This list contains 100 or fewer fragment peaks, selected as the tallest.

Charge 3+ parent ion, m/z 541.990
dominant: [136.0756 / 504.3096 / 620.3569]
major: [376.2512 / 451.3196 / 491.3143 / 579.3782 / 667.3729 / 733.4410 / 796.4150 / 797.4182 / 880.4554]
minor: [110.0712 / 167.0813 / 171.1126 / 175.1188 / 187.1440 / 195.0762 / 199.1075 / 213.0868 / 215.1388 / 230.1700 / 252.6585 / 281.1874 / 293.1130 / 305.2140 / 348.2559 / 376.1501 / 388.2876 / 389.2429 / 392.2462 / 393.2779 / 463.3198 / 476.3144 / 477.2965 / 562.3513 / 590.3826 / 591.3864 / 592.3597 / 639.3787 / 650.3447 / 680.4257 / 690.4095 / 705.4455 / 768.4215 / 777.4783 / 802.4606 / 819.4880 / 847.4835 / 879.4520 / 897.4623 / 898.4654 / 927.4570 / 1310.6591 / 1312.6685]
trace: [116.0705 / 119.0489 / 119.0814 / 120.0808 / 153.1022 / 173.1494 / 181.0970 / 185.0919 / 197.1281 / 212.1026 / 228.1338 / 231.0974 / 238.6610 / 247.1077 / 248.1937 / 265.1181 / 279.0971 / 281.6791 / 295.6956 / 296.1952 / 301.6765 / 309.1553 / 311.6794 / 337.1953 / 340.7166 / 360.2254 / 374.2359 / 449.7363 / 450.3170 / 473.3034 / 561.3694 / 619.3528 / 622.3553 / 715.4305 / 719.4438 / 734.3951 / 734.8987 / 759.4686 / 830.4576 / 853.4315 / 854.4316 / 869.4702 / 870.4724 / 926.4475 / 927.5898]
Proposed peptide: [TMTpro]-SVELNPTQK[TMTpro] (confidence 99%)
Modified residues: a TMTpro tag on the N-terminus and a TMTpro tag on K9; Calculated monoisotopic mass: 1622.9489 Da; Share of listed intensity explained: 33%; Backbone bonds with an ion: 8 of 8; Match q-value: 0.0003; Order taken from the database: none
Fragment assignments: 451.32 [y1]; 579.38 [y2]; 680.43 [y3]; 340.72 [y3++]; 777.48 [y4]; 389.24 [y4++]; 392.25 [b1]; 491.31 [b2]; 620.36 [b3]; 733.44 [b4]; 847.48 [b5]; 561.37 [y2-H2O]; 562.35 [y2-NH3]; 281.68 [y2-NH3++]; 759.47 [y4-H2O]; 473.30 [b2-H2O]; 715.43 [b4-H2O]; 830.46 [b5-NH3]; 463.32 [a2]; 592.36 [a3]; 705.45 [a4]; 819.49 [a5]; 305.21 [intact tag]

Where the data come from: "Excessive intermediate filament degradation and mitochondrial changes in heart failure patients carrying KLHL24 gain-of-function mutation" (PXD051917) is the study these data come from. In terms of species, the sample is from Homo sapiens. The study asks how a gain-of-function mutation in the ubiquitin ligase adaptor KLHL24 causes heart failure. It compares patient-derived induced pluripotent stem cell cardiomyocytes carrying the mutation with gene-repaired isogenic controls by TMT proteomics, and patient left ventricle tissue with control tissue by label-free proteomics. The digesting enzyme was trypsin. The spectra come from Orbitrap Exploris 480, and fragmentation was by HCD.